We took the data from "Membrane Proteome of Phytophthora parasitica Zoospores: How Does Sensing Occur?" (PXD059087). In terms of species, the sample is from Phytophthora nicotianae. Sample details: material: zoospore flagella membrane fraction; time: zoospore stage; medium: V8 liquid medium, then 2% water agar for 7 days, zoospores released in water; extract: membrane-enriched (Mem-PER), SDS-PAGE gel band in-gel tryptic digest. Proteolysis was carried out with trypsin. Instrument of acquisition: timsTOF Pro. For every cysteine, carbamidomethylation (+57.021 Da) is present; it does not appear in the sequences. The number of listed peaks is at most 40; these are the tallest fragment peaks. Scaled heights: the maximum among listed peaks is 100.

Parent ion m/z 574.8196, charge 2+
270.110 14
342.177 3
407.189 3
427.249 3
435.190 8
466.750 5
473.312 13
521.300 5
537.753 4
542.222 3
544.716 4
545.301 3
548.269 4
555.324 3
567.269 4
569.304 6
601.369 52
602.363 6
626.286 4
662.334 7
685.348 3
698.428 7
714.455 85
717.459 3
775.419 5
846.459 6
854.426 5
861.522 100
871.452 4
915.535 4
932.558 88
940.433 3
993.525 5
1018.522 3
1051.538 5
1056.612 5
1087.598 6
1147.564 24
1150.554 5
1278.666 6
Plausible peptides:
1. DTAFLQNVLK (99%)
Mods: none
Elemental formula: C52H85N13O16
Matched intensity: 71%
Cleavages seen: 5 of 9
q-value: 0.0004
Observed mass: 1147.625 Da
Fragment matches:
270.110 14 b3-H2O
342.177 3 internal-QNV
407.189 3 unknown
427.249 3 unknown
435.190 8 b4
466.750 5 unknown
473.312 13 y4
521.300 5 unknown
537.753 4 unknown
542.222 3 unknown
544.716 4 unknown
545.301 3 unknown
548.269 4 b5
555.324 3 unknown
567.269 4 unknown
569.304 6 unknown
601.369 52 y5
602.363 6 unknown
626.286 4 unknown
662.334 7 unknown
685.348 3 unknown
698.428 7 unknown
714.455 85 y6
717.459 3 unknown
775.419 5 unknown
846.459 6 unknown
854.426 5 unknown
861.522 100 y7
871.452 4 unknown
915.535 4 y8-NH3
932.558 88 y8
940.433 3 unknown
993.525 5 unknown
1018.522 3 unknown
1051.538 5 unknown
1056.612 5 unknown
1087.598 6 unknown
1147.564 24 unknown
1150.554 5 unknown
1278.666 6 unknown